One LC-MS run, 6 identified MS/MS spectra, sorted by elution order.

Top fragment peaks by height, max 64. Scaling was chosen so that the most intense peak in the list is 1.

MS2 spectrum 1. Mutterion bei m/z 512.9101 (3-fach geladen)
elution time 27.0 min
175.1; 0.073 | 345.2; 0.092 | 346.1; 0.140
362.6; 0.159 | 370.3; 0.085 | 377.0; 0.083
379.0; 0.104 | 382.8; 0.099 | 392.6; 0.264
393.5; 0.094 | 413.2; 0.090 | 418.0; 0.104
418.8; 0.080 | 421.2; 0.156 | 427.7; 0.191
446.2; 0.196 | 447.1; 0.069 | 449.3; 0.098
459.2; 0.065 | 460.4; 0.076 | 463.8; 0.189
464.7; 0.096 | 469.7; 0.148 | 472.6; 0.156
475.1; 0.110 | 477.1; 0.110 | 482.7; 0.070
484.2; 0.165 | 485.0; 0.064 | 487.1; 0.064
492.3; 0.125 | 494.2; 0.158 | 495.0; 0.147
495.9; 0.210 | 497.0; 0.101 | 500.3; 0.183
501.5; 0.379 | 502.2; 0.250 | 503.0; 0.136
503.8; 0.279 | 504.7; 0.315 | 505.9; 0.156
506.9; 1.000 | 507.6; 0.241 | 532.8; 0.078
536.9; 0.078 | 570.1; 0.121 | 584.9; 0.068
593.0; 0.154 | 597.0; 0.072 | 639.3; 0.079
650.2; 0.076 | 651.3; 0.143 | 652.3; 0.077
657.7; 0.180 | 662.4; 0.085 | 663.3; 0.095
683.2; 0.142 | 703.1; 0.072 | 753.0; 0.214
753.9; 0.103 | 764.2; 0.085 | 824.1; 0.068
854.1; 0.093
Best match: KELAQLTC(cam)EC(cam)ER
Confidence in the match: high, 85%
Lower-ranked matches: KEIAQLTC(cam)EC(cam)ER, very low, 15%
Mass error: +0.8 ppm
Stretches of unproven order: K1-Q5, C10-E11
Fragment matches (top candidate):
506.9: p-H2O(3+)
392.6: b7(2+)
753.0: y5
427.7: y6(2+)
463.8: b8-H2O(2+) or y3
484.2: y7(2+)
472.6: b8(2+)
593.0: y4
683.2: b6
570.1: b5
753.9: y5 isotope
854.1: y6
536.9: b9(2+)
175.1: y1

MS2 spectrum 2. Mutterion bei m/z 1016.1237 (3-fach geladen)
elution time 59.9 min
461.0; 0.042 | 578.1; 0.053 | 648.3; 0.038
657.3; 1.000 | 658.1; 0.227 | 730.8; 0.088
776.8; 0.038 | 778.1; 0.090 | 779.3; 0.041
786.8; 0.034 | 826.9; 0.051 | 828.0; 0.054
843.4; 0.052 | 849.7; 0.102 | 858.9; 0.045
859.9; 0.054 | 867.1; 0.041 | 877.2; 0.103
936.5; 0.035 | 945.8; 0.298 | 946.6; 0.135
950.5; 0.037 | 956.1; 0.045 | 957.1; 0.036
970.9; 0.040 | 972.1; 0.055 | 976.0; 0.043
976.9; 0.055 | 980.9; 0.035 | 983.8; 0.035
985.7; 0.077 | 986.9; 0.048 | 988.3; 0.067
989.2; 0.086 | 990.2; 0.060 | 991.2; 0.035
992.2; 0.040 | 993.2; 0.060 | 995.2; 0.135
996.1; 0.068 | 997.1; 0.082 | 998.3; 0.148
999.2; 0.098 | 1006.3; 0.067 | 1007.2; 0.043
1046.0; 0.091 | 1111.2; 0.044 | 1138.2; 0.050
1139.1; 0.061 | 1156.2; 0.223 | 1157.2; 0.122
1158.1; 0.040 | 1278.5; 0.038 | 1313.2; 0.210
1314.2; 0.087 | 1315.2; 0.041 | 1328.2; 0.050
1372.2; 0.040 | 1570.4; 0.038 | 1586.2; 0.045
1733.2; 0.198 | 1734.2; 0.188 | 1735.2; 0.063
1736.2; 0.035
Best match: LGLGIDEEETVGDEEM(ox)PPLEEGQAEESK
Confidence in the match: high, 90%
Lower-ranked matches: nothing close
Mass error: -0.1 ppm
Stretches of unproven order: L1-E9, G12-D13, P17-L19, E21-K28
Fragment matches:
657.3: y12(2+)
945.8: y17(2+)
1156.2: b11
1313.2: y12
995.2: y18(2+)
1157.2: b11 isotope
877.2: y8
1046.0: y19(2+)
730.8: y13(2+)
1314.2: y12 isotope
989.2: y9-NH3
1006.3: y9
988.3: y9-H2O
990.2: y9-NH3 isotope
859.9: y15(2+)
1007.2: y9 isotope
867.1: b16(2+)

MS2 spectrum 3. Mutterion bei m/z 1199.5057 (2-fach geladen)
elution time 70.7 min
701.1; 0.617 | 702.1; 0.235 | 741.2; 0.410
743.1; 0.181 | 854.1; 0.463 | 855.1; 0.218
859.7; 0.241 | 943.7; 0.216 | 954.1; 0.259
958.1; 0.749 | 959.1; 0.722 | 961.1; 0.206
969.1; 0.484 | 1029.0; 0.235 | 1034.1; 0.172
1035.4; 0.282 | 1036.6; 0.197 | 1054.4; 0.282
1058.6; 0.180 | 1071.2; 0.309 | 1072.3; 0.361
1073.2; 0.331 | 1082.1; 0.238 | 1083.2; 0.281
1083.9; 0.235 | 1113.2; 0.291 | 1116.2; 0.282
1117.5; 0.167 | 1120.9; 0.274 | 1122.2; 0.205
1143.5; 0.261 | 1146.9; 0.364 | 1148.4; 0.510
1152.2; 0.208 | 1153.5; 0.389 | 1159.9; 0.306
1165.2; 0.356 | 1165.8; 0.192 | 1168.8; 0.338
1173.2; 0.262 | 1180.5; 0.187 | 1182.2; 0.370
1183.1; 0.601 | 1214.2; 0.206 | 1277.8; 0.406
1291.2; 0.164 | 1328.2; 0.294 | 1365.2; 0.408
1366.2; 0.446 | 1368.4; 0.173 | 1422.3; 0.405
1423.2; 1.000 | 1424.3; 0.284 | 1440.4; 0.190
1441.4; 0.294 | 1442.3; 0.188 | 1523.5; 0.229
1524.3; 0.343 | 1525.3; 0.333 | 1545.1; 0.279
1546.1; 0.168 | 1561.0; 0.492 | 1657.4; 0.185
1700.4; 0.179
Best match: WADEDEETGPADLDLGGMDFSK
Confidence in the match: high, 90%
Lower-ranked matches: nothing close
Mass error: +0.6 ppm
Stretches of unproven order: W1-A2, D3-E7, P10-D12, G16-K22
Fragment matches:
958.1: b8-H2O
969.1: y9
854.1: y8
741.2: y7
1365.2: y13
1422.3: y14
1071.2: y20(2+)
1082.1: y10
1523.5: y15
855.1: y8 isotope
1657.4: b15

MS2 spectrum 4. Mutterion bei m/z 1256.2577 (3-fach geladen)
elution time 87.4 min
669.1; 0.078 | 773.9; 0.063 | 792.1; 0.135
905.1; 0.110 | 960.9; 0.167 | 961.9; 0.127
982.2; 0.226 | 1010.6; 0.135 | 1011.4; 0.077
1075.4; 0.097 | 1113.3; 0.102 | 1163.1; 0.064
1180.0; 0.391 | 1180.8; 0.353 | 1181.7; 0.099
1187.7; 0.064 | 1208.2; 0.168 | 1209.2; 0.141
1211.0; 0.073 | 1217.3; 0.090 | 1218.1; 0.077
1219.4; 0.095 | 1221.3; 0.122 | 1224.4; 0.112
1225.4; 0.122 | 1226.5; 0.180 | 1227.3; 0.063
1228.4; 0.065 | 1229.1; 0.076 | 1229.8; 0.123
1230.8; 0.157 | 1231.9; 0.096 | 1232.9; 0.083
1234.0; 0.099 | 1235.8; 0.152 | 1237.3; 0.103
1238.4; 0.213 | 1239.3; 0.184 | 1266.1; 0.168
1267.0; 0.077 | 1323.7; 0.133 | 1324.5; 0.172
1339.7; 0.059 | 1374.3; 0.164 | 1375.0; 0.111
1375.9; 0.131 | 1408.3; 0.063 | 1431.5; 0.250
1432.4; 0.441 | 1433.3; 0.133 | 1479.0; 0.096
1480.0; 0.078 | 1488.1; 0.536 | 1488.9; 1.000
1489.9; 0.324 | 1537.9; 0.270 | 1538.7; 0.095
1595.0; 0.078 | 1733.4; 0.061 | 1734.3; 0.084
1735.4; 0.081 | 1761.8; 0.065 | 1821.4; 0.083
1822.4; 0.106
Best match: DM(ox)DSDLVLDTDGDPLEVGSEYYIHAAM(ox)LPQVIGR
Confidence in the match: high, 90%
Lower-ranked matches: nothing close
Mass error: +3.3 ppm
Stretches of unproven order: D1-L6, L8-D9, G12-D13, P14-L15, G18-R34
Fragment matches:
1488.1: y27(2+)
1180.0: y21(2+)
1537.9: y28(2+)
1266.1: y23(2+)
960.9: y17(2+)
1374.3: y25(2+)
1010.6: y18(2+)
1323.7: y24(2+)
1375.0: b25-H2O(2+)
1075.4: y19(2+)
1339.7: b24-H2O(2+)

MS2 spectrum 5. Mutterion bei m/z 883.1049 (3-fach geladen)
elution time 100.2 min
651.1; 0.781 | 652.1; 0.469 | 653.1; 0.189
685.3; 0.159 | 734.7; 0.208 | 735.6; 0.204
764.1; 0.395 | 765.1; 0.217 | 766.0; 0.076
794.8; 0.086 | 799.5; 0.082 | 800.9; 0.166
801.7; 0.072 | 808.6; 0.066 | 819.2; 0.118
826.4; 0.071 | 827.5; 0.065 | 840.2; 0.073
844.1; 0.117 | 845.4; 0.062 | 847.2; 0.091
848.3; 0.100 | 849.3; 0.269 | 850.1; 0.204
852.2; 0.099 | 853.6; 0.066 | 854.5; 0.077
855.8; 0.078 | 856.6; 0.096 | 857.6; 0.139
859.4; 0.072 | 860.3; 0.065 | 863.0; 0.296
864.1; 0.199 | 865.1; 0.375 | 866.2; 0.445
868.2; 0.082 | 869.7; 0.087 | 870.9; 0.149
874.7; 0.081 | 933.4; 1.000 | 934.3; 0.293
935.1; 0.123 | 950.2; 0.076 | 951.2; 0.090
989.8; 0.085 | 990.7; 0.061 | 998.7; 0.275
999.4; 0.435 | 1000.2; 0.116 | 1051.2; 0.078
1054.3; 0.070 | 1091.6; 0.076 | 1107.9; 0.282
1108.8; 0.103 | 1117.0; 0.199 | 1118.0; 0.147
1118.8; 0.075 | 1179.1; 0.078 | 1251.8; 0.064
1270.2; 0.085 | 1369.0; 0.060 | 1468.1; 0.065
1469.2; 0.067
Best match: DIWPSNDEIAEVVQTSVLPEMFK
Confidence in the match: high, 90%
Lower-ranked matches: nothing close
Mass error: +1.6 ppm
Stretches of unproven order: D1-W3, P4-E11, P19-K23
Fragment matches:
933.4: b17-H2O(2+)
651.1: y5
999.4: b18(2+)
764.1: y6
863.0: y7
1107.9: y20-H2O(2+)
849.3: b15(2+)
765.1: y6 isotope
734.7: b13(2+)
1117.0: y20(2+)
864.1: y7 isotope
685.3: b12(2+)
1270.2: b11
989.8: b18-H2O(2+)
1051.2: y9
950.2: y8
840.2: b15-H2O(2+)

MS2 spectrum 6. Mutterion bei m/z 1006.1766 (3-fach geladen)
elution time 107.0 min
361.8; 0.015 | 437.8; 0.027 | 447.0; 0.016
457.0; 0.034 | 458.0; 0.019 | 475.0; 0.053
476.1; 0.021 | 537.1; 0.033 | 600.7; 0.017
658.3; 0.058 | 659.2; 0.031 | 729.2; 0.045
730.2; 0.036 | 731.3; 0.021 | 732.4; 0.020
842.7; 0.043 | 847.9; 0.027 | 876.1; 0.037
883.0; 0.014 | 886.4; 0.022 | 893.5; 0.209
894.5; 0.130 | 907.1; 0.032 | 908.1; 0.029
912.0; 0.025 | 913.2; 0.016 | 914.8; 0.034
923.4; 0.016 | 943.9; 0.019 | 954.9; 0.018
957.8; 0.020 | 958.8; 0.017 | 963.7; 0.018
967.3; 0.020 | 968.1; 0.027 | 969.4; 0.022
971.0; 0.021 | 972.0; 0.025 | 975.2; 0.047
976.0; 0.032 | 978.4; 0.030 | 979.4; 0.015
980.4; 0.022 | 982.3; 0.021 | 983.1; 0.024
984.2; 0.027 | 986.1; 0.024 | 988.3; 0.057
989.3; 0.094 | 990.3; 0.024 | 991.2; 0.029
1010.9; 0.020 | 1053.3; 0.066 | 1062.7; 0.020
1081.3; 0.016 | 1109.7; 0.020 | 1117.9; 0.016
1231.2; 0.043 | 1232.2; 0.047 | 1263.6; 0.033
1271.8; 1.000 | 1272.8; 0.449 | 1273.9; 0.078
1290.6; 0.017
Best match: (pyro)-QYSLPPNEVGYPGGIFNPLNFAPTLEAK
Confidence in the match: high, 90%
Lower-ranked matches: nothing close
Mass error: +2.0 ppm
Stretches of unproven order: Q1-L4, P5-Y11, P12-F21, P23-K28
Fragment matches:
1271.8: y24(2+)
893.5: y17(2+)
658.3: y6
475.0: b4
729.2: y7
457.0: b4-H2O
659.2: y6 isotope
476.1: b4 isotope

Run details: Proteolytic enzyme: trypsin. Ion dissociation was performed by CID. Fragment masses are of low resolution, good to about 0.5 m/z.